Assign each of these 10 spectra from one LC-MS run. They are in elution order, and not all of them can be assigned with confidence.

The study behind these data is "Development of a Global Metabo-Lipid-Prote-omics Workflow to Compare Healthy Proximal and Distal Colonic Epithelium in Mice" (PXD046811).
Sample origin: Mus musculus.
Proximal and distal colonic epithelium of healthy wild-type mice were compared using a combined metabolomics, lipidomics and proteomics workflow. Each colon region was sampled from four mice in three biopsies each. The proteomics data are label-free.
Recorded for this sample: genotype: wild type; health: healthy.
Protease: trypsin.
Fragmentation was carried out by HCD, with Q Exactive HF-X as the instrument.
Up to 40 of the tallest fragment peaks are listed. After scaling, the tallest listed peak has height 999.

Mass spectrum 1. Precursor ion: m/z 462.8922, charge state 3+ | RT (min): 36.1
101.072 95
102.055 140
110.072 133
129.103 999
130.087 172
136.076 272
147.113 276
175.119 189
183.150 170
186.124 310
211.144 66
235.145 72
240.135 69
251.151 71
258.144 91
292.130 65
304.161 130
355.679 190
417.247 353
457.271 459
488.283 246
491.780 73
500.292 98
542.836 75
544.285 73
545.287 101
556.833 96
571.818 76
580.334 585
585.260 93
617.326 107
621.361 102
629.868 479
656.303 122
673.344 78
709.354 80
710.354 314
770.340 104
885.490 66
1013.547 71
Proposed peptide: N[+0.9840]SRPEANEALER
ID confidence: good
Share of listed intensity explained: 20%
Order taken from the database: N1-E5
What each peak is:
102.06 → Imm-E
175.12 → y1
304.16 → y2
417.25 → y3
488.28 → y4
585.26 → b5
617.33 → y5
656.30 → b6
770.34 → b7

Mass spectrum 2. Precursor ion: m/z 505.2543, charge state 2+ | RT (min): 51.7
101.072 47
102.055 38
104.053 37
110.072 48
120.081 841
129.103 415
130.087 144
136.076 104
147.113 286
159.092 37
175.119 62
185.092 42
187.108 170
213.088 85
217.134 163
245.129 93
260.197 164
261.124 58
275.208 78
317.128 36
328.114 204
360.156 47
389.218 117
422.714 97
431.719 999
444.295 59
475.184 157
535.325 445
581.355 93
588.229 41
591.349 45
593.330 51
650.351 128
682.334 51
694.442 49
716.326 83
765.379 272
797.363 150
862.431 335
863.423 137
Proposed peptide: FPDDPYKK
ID confidence: firm
Share of listed intensity explained: 80%
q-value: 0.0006
Order taken from the database: P5-Y6
What each peak is:
120.08 → Imm-F
129.10 → y1-H2O
130.09 → y1-NH3
136.08 → Imm-Y
147.11 → y1
185.09 → internal PD-CO
213.09 → internal PD
217.13 → a2
245.13 → b2
261.12 → internal PY
275.21 → y2
328.11 → internal PDD
360.16 → b3
389.22 → internal PYK
422.71 → y7-H2O^2
431.72 → y7^2
475.18 → b4
535.33 → y4
588.23 → internal PDDPY
650.35 → y5
716.33 → internal PDDPYK
765.38 → y6
862.43 → y7

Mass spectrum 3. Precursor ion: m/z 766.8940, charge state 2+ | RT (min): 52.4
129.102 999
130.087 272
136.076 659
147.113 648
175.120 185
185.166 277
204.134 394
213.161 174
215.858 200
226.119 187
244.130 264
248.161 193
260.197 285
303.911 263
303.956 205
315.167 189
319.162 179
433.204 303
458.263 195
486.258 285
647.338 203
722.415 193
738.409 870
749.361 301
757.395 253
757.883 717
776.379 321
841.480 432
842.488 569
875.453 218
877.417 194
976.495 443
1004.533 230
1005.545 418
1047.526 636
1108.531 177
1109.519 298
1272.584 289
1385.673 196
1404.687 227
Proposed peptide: KDEIATVETINN[+0.9840]GK
ID confidence: firm
Share of listed intensity explained: 48%
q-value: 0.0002
Order taken from the database: E3-I4, T9-I10
What each peak is:
129.10 → y1-H2O
130.09 → y1-NH3
147.11 → y1
204.13 → y2
226.12 → b2-H2O
244.13 → b2
319.16 → y3
433.20 → y4
458.26 → a4
486.26 → b4
647.34 → y6
757.88 → precursor-H2O^2
776.38 → y7
875.45 → y8
976.50 → y9
1047.53 → y10
1404.69 → y13

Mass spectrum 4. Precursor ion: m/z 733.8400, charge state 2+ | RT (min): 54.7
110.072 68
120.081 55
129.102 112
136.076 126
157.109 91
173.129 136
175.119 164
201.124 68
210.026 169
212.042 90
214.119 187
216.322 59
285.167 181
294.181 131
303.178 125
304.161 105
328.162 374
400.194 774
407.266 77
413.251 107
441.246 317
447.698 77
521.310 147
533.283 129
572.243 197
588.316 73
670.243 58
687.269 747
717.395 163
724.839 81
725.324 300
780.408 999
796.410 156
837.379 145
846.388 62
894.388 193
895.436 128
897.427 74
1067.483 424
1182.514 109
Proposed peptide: RQN[+0.9840]GDDPLMTYR
ID confidence: good
Share of listed intensity explained: 56%
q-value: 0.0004
Order taken from the database: R1-Q2, G4-D5, P7-Y11
What each peak is:
136.08 → Imm-Y
157.11 → y1-H2O
175.12 → y1
285.17 → b2
400.19 → b3
572.24 → b5
670.24 → b6-NH3
687.27 → b6
724.84 → precursor-H2O^2
725.32 → precursor-NH3^2
780.41 → y6
895.44 → y7
1067.48 → y9
1182.51 → y10

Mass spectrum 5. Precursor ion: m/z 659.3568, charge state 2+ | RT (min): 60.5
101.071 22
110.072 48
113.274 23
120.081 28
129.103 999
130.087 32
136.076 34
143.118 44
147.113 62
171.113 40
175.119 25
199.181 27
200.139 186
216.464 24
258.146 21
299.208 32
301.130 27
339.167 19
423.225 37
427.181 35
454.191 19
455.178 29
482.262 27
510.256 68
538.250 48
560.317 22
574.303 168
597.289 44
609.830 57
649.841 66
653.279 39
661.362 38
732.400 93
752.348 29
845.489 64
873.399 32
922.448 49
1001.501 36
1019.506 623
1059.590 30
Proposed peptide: VAKPGLVDDFEK
ID confidence: firm
Share of listed intensity explained: 78%
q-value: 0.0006
Order taken from the database: V1-A2, G5-L6, F10-E11
What each peak is:
120.08 → Imm-F
129.10 → y1-H2O
130.09 → y1-NH3
143.12 → a2
147.11 → y1
171.11 → b2
200.14 → internal AK
258.15 → y2-H2O
299.21 → b3
423.23 → y3
482.26 → internal PGLVD
510.26 → y9^2
538.25 → y4
574.30 → y10^2
597.29 → internal PGLVDD
653.28 → y5
752.35 → y6
922.45 → y8
1001.50 → y9-H2O
1019.51 → y9

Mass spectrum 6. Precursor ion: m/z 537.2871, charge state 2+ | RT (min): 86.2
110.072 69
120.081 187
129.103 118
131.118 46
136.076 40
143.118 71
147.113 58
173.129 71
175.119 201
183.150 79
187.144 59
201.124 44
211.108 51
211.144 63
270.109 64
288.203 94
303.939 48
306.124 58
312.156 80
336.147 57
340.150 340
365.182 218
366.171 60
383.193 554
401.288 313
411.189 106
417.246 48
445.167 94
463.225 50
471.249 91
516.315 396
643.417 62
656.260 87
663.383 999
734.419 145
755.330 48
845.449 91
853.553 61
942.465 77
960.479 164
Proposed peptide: IN[-17.0265]EAFDLLR
ID confidence: fair
What each peak is:
120.08 → Imm-F
175.12 → y1
211.11 → b2
288.20 → y2
312.16 → a3
340.15 → b3
383.19 → a4
401.29 → y3
411.19 → b4
516.32 → y4
656.26 → b6-NH3
663.38 → y5
734.42 → y6
845.45 → y7-H2O
942.47 → y8-H2O
960.48 → y8

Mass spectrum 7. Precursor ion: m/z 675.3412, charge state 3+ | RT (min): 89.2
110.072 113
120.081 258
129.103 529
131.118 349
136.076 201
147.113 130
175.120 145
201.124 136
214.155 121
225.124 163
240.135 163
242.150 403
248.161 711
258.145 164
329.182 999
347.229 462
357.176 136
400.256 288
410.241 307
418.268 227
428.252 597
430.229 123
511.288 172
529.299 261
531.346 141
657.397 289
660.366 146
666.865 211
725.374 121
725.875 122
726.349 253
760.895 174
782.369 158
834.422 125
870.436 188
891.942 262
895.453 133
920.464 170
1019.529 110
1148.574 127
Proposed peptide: LQDFASTIEVMEEGK[+43.0058]KR
ID confidence: tentative
Also possible: LQDFASTIEVMEEGKK[+43.0058]R [speculative]
What each peak is (top candidate):
120.08 → Imm-F
175.12 → y1
214.16 → a2
225.12 → b2-NH3
242.15 → b2
329.18 → a3
357.18 → b3
531.35 → y4
660.37 → y5
725.37 → y12^2
725.88 → y12^2 13C
760.90 → y13^2
834.42 → y14^2
891.94 → y15^2
920.46 → y7
1019.53 → y8
1148.57 → y9

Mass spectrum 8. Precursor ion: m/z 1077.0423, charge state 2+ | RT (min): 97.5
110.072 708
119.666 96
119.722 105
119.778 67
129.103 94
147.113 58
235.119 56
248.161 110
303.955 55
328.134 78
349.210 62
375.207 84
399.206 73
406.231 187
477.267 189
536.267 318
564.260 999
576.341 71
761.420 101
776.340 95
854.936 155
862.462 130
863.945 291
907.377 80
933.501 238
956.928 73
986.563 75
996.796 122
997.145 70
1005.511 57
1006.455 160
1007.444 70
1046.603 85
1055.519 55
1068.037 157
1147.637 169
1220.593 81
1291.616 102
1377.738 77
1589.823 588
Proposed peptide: C[+39.9949]LAVHPDMVTIATGQVAGTTK
ID confidence: fair
What each peak is:
110.07 → Imm-H
129.10 → y1-H2O
147.11 → y1
235.12 → internal HP
248.16 → y2
328.13 → b3
349.21 → y3
406.23 → y4
477.27 → y5
536.27 → a5
564.26 → b5
576.34 → y6
761.42 → y8
776.34 → b7
854.94 → y17-H2O^2
862.46 → y9
863.95 → y17^2
907.38 → b8
933.50 → y10
1006.46 → b9
1068.04 → precursor-H2O^2
1147.64 → y12
1220.59 → b11
1291.62 → b12
1377.74 → y14
1589.82 → y16

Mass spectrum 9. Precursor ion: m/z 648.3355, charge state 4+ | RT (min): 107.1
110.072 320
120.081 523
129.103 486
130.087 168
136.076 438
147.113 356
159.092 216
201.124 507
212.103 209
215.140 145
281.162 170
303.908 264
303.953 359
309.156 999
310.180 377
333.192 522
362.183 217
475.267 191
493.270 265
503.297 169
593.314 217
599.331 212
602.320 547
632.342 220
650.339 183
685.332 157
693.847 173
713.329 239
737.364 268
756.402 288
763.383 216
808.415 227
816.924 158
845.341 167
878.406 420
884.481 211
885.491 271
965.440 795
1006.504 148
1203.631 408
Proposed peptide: HKFMVQTIFAPPNISDMEAVWK via the M+1 peak
ID confidence: good
Share of listed intensity explained: 67%
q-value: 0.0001
Order taken from the database: H1-I8, F9-A10, P11-N13, A19-V20
What each peak is:
110.07 → Imm-H
120.08 → Imm-F
129.10 → y1-H2O
130.09 → y1-NH3
147.11 → y1
159.09 → Imm-W
201.12 → internal IS
212.10 → internal PN
215.14 → internal TI
309.16 → internal PPN
333.19 → y2
493.27 → b8^2
503.30 → y4
593.31 → b10-H2O^2
602.32 → b10^2
632.34 → y5
685.33 → y12-NH3^2
693.85 → y12^2
756.40 → b13^2
763.38 → y6
878.41 → y7
965.44 → y8
1203.63 → b10

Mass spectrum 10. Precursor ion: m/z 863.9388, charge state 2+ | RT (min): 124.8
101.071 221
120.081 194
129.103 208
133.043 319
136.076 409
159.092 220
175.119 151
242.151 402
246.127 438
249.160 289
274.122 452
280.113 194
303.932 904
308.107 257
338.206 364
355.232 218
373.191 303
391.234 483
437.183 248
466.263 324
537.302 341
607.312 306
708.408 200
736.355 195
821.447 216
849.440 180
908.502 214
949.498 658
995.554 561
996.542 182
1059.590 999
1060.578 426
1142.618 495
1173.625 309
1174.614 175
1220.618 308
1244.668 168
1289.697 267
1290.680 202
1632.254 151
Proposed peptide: LYC[+57.0215]FFSSLYSALVR via the M+1 peak
ID confidence: good
Share of listed intensity explained: 25%
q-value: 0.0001
Order taken from the database: L1-C3, S7-L8, Y9-V13
What each peak is:
120.08 → Imm-F
133.04 → Imm-C(cam)
136.08 → Imm-Y
175.12 → y1
249.16 → a2
437.18 → b3
708.41 → y6
908.50 → y8
995.55 → y9
1142.62 → y10
1289.70 → y11